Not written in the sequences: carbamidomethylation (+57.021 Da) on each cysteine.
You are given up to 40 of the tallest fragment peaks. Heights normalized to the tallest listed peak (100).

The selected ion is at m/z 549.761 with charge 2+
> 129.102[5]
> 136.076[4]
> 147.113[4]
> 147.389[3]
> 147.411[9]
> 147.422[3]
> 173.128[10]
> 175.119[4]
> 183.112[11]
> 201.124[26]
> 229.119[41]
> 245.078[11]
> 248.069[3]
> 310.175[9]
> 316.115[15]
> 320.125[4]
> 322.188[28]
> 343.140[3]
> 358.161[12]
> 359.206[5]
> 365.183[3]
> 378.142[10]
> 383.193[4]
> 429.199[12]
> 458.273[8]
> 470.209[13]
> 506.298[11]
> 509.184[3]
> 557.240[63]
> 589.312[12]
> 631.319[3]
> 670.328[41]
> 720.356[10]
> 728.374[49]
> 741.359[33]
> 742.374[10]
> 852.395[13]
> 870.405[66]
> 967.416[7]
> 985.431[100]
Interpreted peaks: 129.102 -> y1-H2O, 136.076 -> immonium Y, 147.113 -> y1, 201.124 -> a2, 229.119 -> b2, 245.078 -> internal-DE, 248.069 -> internal-SC, 310.175 -> y2, 316.115 -> internal-DEA, 358.161 -> b3, 429.199 -> b4, 470.209 -> y3, 557.240 -> y4, 670.328 -> y5, 741.359 -> y6, 852.395 -> y7-H2O, 870.405 -> y7, 967.416 -> y8-H2O, 985.431 -> y8
Likeliest peptide: IDEAISCYK
Probability: 0.99
Molecular formula: C47H75N11O17S
Calculated mass: 1097.5063 Da
Share of listed intensity explained: 70%
Neutral mass: 1097.507 Da

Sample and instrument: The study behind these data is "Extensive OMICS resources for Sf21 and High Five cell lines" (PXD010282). Species in the dataset: Spodoptera frugiperda and Trichoplusia ni. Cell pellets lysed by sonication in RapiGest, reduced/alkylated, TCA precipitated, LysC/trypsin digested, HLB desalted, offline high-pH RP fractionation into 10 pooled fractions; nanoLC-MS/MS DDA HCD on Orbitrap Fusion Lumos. The digest was prepared with trypsin. The peak lists were processed by MaxQuant, which moves fragments of known charge to their 1+ m/z.